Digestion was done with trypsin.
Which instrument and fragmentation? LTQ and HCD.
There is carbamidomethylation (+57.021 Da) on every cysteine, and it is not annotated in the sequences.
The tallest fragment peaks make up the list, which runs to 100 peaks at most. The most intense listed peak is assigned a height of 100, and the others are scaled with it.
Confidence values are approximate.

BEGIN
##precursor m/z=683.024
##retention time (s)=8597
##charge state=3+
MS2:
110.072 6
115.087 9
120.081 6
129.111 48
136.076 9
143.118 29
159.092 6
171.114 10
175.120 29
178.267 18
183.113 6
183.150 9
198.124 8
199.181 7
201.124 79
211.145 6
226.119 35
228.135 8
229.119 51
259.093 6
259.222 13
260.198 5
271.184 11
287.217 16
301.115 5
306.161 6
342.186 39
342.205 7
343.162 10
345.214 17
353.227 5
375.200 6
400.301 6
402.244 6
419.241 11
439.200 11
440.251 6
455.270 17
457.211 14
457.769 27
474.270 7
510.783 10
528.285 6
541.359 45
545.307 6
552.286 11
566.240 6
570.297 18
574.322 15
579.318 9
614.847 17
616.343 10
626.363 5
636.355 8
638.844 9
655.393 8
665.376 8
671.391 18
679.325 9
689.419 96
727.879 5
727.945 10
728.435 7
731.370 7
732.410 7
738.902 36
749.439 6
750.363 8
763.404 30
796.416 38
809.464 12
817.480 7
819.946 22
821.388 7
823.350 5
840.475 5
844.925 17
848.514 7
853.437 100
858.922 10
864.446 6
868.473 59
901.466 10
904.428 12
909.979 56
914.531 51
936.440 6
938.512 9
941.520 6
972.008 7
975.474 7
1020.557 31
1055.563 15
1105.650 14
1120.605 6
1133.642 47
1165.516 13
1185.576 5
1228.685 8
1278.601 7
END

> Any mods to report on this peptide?
No.

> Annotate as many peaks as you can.
ion	m/z
y1	175.120
y4	541.359
y4 2+	271.184
y10 2+	574.322
y11 2+	638.844
y13 2+	738.902
y14 2+	796.416
y15 2+	853.437
y16 2+	909.979
b2	229.119
b3	342.205
b16 2+	858.922
y15-NH3 2+	844.925
y16-NH3 2+	901.466
a2	201.124
int LND	343.162
H immonium	110.072

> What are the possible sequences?
1) DLLNDLSEGLSHPDPIRR	0.99

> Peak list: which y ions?
y1, y4, y10, y11, y13, y14, y15 and y16.

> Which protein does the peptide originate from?
Hypothetical conserved protein (RHE_CH02234, Q2K822), residues 3 to 20.

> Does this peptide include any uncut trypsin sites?
The missed-cleavage count is 1, with no cut after R17.